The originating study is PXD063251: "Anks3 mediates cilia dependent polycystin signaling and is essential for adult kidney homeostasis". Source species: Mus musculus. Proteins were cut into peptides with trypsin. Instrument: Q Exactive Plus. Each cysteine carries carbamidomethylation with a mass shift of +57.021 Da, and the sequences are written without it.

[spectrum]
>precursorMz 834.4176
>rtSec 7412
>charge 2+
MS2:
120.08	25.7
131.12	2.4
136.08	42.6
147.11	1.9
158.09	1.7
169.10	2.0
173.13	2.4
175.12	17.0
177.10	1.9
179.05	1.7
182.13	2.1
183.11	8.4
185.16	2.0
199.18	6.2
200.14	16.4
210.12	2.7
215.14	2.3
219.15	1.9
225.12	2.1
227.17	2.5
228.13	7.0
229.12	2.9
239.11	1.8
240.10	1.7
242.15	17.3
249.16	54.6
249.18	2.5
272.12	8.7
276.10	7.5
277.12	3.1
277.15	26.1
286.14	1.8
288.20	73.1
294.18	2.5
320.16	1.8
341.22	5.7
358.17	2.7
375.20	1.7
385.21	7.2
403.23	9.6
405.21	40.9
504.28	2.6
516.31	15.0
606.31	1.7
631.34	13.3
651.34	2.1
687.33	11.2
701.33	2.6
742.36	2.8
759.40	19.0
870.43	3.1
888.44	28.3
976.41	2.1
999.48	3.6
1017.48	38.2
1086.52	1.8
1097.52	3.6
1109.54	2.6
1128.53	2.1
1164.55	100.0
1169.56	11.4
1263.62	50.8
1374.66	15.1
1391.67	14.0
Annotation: y1 175.12 | y2 288.20 | y3 403.23 | y4 516.31 | y5 631.34 | y6 759.40 | y7 888.44 | y8 1017.48 | y9 1164.55 | y10 1263.62 | y11 1391.67 | b2 277.15 | b3 405.21 | b4 504.28 | b5 651.34 | y1-NH3 158.09 | y6-NH3 742.36 | y7-H2O 870.43 | y8-H2O 999.48 | y11-NH3 1374.66 | y11-H2O++ 687.33 | a2 249.16 | QV-CO internal 200.14 | QV internal 228.13 | DI internal 229.12 | LQ internal 242.15 | LQV internal 341.22 | QVF internal 375.20 | F immonium 120.08 | Y immonium 136.08
Putative peptide: YLQVFEEQDIDLR (almost certain, 99%)
Elemental formula: C75H114N18O25; Mass error: +0.2 ppm; Bond coverage: 11 of 12